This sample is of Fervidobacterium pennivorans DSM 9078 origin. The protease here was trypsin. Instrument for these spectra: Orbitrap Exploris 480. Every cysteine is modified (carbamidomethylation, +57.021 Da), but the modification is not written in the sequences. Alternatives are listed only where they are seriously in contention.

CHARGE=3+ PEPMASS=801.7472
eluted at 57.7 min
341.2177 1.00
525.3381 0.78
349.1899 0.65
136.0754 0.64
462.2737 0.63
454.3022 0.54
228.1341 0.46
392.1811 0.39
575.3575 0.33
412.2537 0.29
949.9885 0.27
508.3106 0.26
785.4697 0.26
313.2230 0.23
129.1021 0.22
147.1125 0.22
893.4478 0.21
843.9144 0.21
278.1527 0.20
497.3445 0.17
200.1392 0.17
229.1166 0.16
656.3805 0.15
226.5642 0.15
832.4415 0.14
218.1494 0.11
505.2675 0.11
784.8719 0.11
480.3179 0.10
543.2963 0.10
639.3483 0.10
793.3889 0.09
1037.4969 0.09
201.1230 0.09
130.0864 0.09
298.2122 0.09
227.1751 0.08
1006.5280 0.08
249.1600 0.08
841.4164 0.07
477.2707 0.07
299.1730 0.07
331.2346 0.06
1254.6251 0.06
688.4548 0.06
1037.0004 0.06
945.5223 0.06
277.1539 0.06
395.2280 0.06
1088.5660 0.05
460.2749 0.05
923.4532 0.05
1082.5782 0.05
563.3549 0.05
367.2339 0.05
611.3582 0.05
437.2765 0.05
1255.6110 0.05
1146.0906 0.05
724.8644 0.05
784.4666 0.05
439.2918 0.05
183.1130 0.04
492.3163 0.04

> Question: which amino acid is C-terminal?
Lysine, i.e. K.

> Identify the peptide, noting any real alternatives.
LDYILVTHGHGDHLGDTVELAK - high

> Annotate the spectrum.
136.0754 -> imm(Y), 392.1811 -> b3, 949.9885 -> y18++, 313.2230 -> y3-H2O, 129.1021 -> y1-H2O, 147.1125 -> y1, 893.4478 -> y17++, 843.9144 -> y16++, 200.1392 -> y2-H2O, 229.1166 -> b2, 832.4415 -> y8, 218.1494 -> y2, 505.2675 -> b4, 784.8719 -> y15-NH3++, 793.3889 -> y15++, 1037.4969 -> b19++ M+1, 201.1230 -> a2, 130.0864 -> y1-NH3, 1006.5280 -> y19++, 477.2707 -> a4, 331.2346 -> y3, 1254.6251 -> y12, 1037.0004 -> b19++, 945.5223 -> y9, 460.2749 -> y4, 1082.5782 -> y10, 724.8644 -> y14++

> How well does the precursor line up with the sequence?
-1.4 ppm, based on a calculated m/z of 801.7483.

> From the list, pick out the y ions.
y1, y2, y3, y4, y8, y9, y10, y12, y14, y15, y16, y17, y18 and y19.

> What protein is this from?
UPF0173 metal-dependent hydrolase Ferpe_0911 (Ferpe_0911, H9UBX9), residues 43 to 64.